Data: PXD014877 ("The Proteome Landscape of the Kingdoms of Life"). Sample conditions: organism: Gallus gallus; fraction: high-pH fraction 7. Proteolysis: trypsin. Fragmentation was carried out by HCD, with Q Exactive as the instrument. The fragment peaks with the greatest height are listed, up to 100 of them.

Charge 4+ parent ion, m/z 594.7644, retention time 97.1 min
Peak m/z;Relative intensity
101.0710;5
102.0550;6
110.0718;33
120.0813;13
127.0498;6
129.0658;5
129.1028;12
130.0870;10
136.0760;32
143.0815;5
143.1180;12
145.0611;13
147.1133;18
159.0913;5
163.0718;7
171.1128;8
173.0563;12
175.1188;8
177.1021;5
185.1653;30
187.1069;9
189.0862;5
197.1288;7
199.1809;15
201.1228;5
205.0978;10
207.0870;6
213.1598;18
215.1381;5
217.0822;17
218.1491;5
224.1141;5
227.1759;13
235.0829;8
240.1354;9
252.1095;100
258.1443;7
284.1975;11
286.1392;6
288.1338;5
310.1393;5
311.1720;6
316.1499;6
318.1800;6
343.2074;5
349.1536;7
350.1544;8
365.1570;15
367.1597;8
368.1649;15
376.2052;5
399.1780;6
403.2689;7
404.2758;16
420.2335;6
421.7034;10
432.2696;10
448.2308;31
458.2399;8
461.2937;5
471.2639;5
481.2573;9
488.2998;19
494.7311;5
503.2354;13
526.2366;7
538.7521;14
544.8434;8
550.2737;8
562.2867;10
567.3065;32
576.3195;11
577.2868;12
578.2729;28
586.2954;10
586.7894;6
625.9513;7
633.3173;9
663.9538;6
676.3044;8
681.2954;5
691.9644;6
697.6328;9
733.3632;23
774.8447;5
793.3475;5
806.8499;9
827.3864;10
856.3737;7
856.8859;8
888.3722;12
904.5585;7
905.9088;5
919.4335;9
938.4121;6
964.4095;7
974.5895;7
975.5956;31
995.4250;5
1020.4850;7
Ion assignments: {"immonium H": 110.0718, "immonium Y": 136.0760, "y1": 147.1133, "a2": 145.0611, "y1-H2O": 129.1028, "y15^2+": 888.3722, "b2": 173.0563, "y5": 562.2867, "y1-NH3": 130.0870, "y14^2+": 806.8499, "y18^3+": 697.6328, "y6": 633.3173, "y9": 964.4095, "a3": 258.1443, "y17^3+": 663.9538, "b3": 286.1392, "immonium E": 102.0550, "y12^2+": 681.2954, "y2-NH3": 201.1228, "y7": 793.3475, "y14-CH4SO^2+": 774.8447, "y2": 218.1491, "y17^2+": 995.4250}
Top candidate: DGLTDVYNHIHM(ox)GNC(cam)AENTAK - 0.99
Modified residues: oxidation on M12 and carbamidomethylation on C15
Elemental formula: C97H150N30O36S2
Calculated monoisotopic mass: 2375.0270 Da
Precursor error: +0.6 ppm
Share of listed intensity explained: 22%
From protein: acetyl-CoA C-acetyltransferase (ACAT1, A0A8V0XE68)
Position in protein: 176-196
Protein's organism: Gallus gallus
Observed mass: 2375.028 Da
Order taken from the database: D1-G2, D5-V6, N8-H9, I10-M12, G13-N14, E17-T19